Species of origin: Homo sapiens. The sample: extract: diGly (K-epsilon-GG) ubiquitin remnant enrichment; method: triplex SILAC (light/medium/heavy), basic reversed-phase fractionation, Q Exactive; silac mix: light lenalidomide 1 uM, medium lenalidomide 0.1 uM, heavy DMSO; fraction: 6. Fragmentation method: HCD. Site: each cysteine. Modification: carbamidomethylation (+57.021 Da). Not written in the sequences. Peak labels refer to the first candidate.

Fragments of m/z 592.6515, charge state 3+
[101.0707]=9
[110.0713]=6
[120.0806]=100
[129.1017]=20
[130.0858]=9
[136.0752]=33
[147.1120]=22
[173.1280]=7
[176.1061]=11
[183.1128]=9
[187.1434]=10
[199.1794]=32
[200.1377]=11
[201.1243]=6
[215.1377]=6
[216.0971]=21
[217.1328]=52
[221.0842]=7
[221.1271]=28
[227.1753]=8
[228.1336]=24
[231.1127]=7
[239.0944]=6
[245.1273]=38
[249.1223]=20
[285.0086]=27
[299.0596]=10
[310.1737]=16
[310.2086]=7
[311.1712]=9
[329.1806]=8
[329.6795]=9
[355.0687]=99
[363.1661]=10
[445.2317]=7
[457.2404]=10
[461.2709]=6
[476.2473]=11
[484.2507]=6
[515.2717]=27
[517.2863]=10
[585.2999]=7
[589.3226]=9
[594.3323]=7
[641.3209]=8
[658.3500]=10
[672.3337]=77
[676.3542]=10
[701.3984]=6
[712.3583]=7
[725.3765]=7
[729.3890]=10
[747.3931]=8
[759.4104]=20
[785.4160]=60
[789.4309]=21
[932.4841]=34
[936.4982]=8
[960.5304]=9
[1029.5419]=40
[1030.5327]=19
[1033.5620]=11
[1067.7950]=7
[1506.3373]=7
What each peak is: 147.1120 -> y1, 310.1737 -> y2, 457.2404 -> y3, 585.2999 -> y4, 672.3337 -> y5, 785.4160 -> y6, 932.4841 -> y7, 1029.5419 -> y8, 515.2717 -> y8²⁺, 249.1223 -> b2, 476.2473 -> b4, 747.3931 -> b7, 129.1017 -> y1-H2O, 130.0858 -> y1-NH3, 231.1127 -> b2-H2O, 658.3500 -> b6-H2O, 729.3890 -> b7-H2O, 221.1271 -> a2, 173.1280 -> int LS-CO, 183.1128 -> int LS-H2O, 187.1434 -> int TL-CO, 200.1377 -> int LN-CO, 201.1243 -> int LS, 215.1377 -> int TL, 216.0971 -> int SQ, 217.1328 -> int PF-CO, 228.1336 -> int LN, 245.1273 -> int PF, 311.1712 -> int TLN-H2O, 329.1806 -> int TLN, 363.1661 -> int SQF, 101.0707 -> imm(Q), 120.0806 -> imm(F), 136.0752 -> imm(Y)
Likeliest peptide: FTLNLSAPFISQFYK
Match confidence: very strong, 99%
Other contenders: none in contention
Mass error: +1.8 ppm; Backbone bonds with an ion: 10 of 14; Protein match: Adenosine kinase (ADK, P55263); Position in protein: 210-224; Precursor neutral mass: 1774.933 Da; Order taken from the database: F1-T2, L3-N4, L5-A7